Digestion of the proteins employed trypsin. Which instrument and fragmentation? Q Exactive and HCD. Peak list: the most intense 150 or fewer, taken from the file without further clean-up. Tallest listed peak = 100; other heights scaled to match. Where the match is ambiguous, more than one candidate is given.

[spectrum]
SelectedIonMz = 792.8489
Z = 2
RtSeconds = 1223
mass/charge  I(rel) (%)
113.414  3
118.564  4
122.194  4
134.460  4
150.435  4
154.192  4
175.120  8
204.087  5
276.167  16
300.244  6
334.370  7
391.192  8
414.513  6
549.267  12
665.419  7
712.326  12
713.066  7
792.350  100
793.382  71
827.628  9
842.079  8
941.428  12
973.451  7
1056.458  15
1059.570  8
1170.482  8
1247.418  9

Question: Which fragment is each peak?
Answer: 175.120 y1, 276.167 y2, 391.192 y3, 549.267 y5, 712.326 y6, 941.428 y8, 1056.458 y9, 1170.482 y10

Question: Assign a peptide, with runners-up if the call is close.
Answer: EPTSNDTQYSADTR
Est. probability: 99%
Other candidates: none close

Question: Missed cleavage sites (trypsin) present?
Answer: No.

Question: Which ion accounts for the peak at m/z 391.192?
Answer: The peak at m/z 391.192 is y3: the last 3 residues (DTR), charge 1+.